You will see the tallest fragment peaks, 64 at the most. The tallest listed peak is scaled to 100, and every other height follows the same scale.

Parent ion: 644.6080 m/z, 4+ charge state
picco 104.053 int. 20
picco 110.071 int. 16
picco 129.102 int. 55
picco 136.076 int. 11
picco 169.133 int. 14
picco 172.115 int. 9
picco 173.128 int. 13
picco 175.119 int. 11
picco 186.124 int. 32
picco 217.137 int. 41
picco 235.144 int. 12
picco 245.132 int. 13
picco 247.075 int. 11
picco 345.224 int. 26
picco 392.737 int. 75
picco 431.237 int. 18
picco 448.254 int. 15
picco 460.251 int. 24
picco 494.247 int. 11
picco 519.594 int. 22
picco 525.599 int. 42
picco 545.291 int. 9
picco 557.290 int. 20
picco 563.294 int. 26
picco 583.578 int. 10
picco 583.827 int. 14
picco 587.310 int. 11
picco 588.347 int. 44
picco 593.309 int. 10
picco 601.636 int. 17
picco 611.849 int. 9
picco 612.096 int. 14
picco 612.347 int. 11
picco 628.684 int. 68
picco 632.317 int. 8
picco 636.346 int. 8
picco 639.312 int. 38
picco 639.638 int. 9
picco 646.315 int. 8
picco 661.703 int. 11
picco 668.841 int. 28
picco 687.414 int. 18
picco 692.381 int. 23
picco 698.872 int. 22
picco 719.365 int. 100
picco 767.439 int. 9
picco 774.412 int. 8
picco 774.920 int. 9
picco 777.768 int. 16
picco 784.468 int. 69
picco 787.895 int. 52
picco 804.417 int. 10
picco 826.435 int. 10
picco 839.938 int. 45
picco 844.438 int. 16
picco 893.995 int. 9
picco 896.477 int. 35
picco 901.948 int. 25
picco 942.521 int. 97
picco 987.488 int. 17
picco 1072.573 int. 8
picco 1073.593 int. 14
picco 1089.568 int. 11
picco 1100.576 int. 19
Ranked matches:
* MLGKYVPGSFERLEAIPVKDGLR (prob. 0.75)
* MIGKYVPGSFERLEAIPVKDGLR (prob. 0.20)
Mass alone cannot separate the I and L versions.
Precursor neutral mass: 2574.403 Da
Ion assignments under the best match: 104.053 imm(M) | 136.076 imm(Y) | 175.119 y1 | 186.124 GK internal | 217.137 a2 | 245.132 b2 | 345.224 y3 | 392.737 y7 2+ | 448.254 GKYV internal | 460.251 y4 | 583.578 y21 4+ | 583.827 y21 4+ 13C | 588.347 y5 | 593.309 b5 | 611.849 y22 4+ | 612.096 y22 4+ 13C | 612.347 y22 4+ 13C2 | 628.684 y17 3+ | 661.703 y18 3+ | 687.414 y6 | 692.381 b6 | 767.439 y7-NH3 | 777.768 y21 3+ | 784.468 y7 | 804.417 b14 2+ | 839.938 b15 2+ | 893.995 y16 2+ | 896.477 b16 2+ | 942.521 y17 2+ | 1073.593 y19 2+

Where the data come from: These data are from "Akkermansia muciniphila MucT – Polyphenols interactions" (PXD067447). Organism: Akkermansia muciniphila ATCC BAA-835. Cell pellets lysed by sonication in Tris buffer, proteins reduced, alkylated and trypsin digested; peptides analysed by nanoLC-MS/MS on an nLC1000 with an Orbitrap Exploris 480. Sample conditions: strain: MucT (ATCC BAA-835); material: cells; medium: basal medium; treatment: vehicle control; time: 12 h. Digestion of the proteins employed trypsin. Run on Orbitrap Exploris 480, fragmented with HCD.